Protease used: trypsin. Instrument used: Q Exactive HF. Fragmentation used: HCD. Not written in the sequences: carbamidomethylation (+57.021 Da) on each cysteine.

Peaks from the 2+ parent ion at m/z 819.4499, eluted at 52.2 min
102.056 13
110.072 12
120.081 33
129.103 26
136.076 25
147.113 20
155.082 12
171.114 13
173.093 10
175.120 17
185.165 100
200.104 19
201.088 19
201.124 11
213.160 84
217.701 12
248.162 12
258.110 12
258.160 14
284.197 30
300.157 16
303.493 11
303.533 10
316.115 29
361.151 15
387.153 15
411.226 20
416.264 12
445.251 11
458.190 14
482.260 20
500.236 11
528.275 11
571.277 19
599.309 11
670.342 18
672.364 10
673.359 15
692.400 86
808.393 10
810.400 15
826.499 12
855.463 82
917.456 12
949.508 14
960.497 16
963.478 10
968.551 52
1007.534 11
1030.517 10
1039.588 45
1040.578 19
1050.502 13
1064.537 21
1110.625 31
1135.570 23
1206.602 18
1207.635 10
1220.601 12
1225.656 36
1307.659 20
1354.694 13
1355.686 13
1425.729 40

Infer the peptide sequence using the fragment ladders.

At charge 2+, a precursor m/z of 819.4499 gives a neutral mass of 1636.885 Da.

y series from the C-terminal end, starting value H2O + H+ (19.018):
y1 147.113: +128.095 = K
y2 248.162: +101.049 = T
y3 411.226: +163.064 = Y
y4 482.260: +71.034 = A
y6 692.400: +210.140 = a mass that would fit L/I + P
y7 855.463: +163.063 = Y
y8 968.551: +113.088 = L/I
y9 1039.588: +71.037 = A
y10 1110.625: +71.037 = A
y11 1225.656: +115.031 = D
y12 1354.694: +129.038 = E
y13 1425.729: +71.035 = A
Last y -> MH+ (whole peptide): 212.16 = a mass that would fit L/I + V

b ladder, read from the N-terminal end, beginning with a proton (1.007):
b2 213.160: +212.153 = a mass that would fit L/I + V
b3 284.197: +71.037 = A
b5 528.275: +244.078 = a mass that would fit D + E, or M(+15.99) + P
b6 599.309: +71.034 = A
b7 670.342: +71.033 = A

Result: [gap 212.153]AEDAALY[gap 210.140]AYTK, incomplete where a mass is shown. Mass does not tell L from I, so L stands for either.

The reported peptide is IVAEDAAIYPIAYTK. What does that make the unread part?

212.153: IV, 212.152 by calculation
210.140: PI, 210.137 by calculation
The whole peptide comes to 1636.871 Da, against 1636.885 measured.

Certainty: confident, 99%
Peaks accounted for: 102.056 [E immonium], 129.103 [y1-H2O+], 136.076 [Y immonium], 147.113 [y1+], 171.114 [int(VA)], 173.093 [int(AE-CO)], 185.165 [a2+], 201.088 [int(AE)], 213.160 [b2+], 248.162 [y2+], 258.110 [int(DAA)], 284.197 [b3+], 300.157 [int(VAE)], 316.115 [int(AED)], 387.153 [int(AEDA)], 411.226 [y3+], 482.260 [y4+], 528.275 [b5+], 599.309 [b6+], 670.342 [b7+], 692.400 [y6+], 855.463 [y7+], 968.551 [y8+], 1039.588 [y9+], 1110.625 [y10+], 1207.635 [y11-H2O+], 1225.656 [y11+], 1354.694 [y12+], 1355.686 [y12+ M+1], 1425.729 [y13+]